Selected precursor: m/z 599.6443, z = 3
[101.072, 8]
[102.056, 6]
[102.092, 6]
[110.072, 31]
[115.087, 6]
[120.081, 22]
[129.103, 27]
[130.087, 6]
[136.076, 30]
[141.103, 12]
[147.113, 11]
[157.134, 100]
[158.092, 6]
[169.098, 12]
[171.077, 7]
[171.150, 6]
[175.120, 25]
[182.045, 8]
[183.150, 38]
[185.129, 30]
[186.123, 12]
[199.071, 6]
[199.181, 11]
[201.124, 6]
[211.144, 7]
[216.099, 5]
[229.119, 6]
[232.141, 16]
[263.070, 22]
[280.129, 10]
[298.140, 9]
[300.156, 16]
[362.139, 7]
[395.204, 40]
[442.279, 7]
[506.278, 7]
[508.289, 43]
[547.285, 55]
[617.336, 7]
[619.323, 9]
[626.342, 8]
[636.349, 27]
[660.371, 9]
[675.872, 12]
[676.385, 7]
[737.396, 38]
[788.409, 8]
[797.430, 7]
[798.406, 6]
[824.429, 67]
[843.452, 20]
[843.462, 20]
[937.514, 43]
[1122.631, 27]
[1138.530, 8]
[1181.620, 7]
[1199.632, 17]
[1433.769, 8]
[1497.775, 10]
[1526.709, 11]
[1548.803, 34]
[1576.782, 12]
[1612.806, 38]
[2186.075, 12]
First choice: ALDM(ox)VEK(cam)LSTQLYGR - 90%
Modified residues: oxidation on M4 and carbamidomethylation on K7
Molecular formula: C77H129N21O26S
Calculated mass: 1795.9138 Da
Mass error: -1.5 ppm
Matched intensity: 59%
Bonds covered: 13 of 14
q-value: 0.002
Source protein: Sodium stibogluconate resistance protein (Tb07.27E10.660, Q57ZF5)
Protein's organism: Trypanosoma brucei
Neutral mass: 1795.911 Da
Order not fixed by the main ion series: A1-L2
Annotated peaks: y1 = 175.120; y2 = 232.141; y3 = 395.204; y4 = 508.289; y5 = 636.349; y6 = 737.396; y7 = 824.429; y8 = 937.514; y9 = 1122.631; y10^2 = 626.342; y11^2 = 675.872; y12 = 1497.775; y13 = 1612.806; b2 = 185.129; b3 = 300.156; y1-17 = 158.092; y5-17 = 619.323; y10-18^2 = 617.336; y13-64 = 1548.803; a2 = 157.134; internal LS = 201.124; internal LD = 229.119; internal DM(ox) = 263.070; internal DM(ox)V = 362.139; immonium Q = 101.072; immonium E = 102.056; immonium Y = 136.076

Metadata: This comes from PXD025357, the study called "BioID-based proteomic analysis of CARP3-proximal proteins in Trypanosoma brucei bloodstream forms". Sample source (organism): Trypanosoma brucei. BioID streptavidin enrichment; short SDS-PAGE single band, reduction, alkylation, in-gel trypsin digest; nanoLC C18 108 min gradient on Q Exactive, positive mode, top-12 data-dependent HCD. The sample: material: cells; time: bloodstream form. Digestion of the proteins employed trypsin. Tandem mass spectra were obtained on Q Exactive. Fragments with a clear isotope pattern were recalculated as singly charged ions.